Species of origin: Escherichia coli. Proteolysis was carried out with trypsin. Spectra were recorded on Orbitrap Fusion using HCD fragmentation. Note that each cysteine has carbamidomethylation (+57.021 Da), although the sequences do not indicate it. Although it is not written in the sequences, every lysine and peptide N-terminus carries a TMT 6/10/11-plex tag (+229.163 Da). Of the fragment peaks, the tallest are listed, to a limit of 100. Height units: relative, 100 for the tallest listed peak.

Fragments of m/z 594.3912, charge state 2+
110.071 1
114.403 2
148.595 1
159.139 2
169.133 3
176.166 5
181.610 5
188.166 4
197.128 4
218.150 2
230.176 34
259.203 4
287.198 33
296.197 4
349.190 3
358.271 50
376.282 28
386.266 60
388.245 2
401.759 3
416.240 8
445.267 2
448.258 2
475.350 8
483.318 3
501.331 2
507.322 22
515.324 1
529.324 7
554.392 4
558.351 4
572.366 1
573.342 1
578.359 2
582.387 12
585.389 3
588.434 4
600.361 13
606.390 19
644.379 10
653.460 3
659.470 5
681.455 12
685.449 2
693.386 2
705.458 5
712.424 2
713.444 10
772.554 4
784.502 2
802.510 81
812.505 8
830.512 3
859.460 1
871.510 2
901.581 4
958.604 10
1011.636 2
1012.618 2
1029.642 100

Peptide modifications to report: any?
The answer is no.

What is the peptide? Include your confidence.
#1 GVPVVMK 99%

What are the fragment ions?
376.282 is y1, 507.322 is y2, 606.390 is y3, 705.458 is y4, 802.510 is y5, 401.759 is y5++, 901.581 is y6, 287.198 is b1, 386.266 is b2, 483.318 is b3, 582.387 is b4, 681.455 is b5, 812.505 is b6, 259.203 is a1, 358.271 is a2, 554.392 is a4, 653.460 is a5, 784.502 is a6, 585.389 is precursor-H2O++, 169.133 is int(VP-CO), 197.128 is int(VP)

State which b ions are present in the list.
b1, b2, b3, b4, b5 and b6.